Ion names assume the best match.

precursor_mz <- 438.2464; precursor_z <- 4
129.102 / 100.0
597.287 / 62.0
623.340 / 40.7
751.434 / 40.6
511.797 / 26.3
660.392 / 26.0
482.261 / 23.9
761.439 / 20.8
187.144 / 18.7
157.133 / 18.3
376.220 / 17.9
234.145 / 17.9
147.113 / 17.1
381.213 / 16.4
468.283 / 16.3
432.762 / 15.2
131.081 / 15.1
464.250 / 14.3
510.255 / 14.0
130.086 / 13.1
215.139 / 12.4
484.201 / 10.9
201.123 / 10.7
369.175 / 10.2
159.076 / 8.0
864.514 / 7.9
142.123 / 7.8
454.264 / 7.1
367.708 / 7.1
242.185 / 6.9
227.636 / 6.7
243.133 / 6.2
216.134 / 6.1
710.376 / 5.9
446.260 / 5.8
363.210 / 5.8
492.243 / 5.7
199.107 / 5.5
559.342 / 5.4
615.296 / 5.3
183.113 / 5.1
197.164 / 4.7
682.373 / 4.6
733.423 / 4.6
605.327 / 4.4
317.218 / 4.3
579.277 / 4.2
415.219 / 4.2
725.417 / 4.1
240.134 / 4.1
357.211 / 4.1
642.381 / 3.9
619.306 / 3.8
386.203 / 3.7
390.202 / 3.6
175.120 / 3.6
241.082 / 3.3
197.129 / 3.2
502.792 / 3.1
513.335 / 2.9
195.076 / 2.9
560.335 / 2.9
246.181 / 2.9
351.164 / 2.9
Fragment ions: {"y1-H2O": 129.102, "y1-NH3": 130.086, "internal SA-CO": 131.081, "y1": 147.113, "internal SA": 159.076, "internal LS-H2O": 183.113, "internal LS": 201.123, "internal IE-CO": 215.139, "y2-H2O": 216.134, "y2": 234.145, "b2-H2O": 241.082, "internal KI": 242.185, "internal IE": 243.133, "internal KID": 357.211, "y6-NH3(2+)": 367.708, "b3-H2O": 369.175, "y6(2+)": 376.220, "y3": 381.213, "internal IEF": 390.202, "y7(2+)": 432.762, "y8(2+)": 468.283, "b4-H2O": 482.261, "y4-H2O": 492.243, "y9-H2O(2+)": 502.792, "y4": 510.255, "y9(2+)": 511.797, "b5-H2O": 597.287, "y5-H2O": 605.327, "b5": 615.296, "y5": 623.340, "b6-H2O": 710.376, "y6-H2O": 733.423, "y6": 751.434, "y7": 864.514}
Top hit: EEKIDLSAIKIEFSK (almost certain)
Modified residues: none
Elemental formula: C79H132N18O26
Calculated mass: 1748.9560 Da
Intensity explained: 72%
Cleavages seen: 10 of 14
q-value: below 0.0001
Protein: Myosin light chain 1/3, skeletal muscle isoform (MYL1, P05976)
Location: 35-49
Taxon: Homo sapiens

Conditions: Species: Homo sapiens. Experimental condition: material: cell-derived xenograft tumor; extract: HA-agarose immunoprecipitate, tryptic digest. Protease for the digest: trypsin. Mass spectrometer: Q Exactive HF. Fragmentation method: HCD.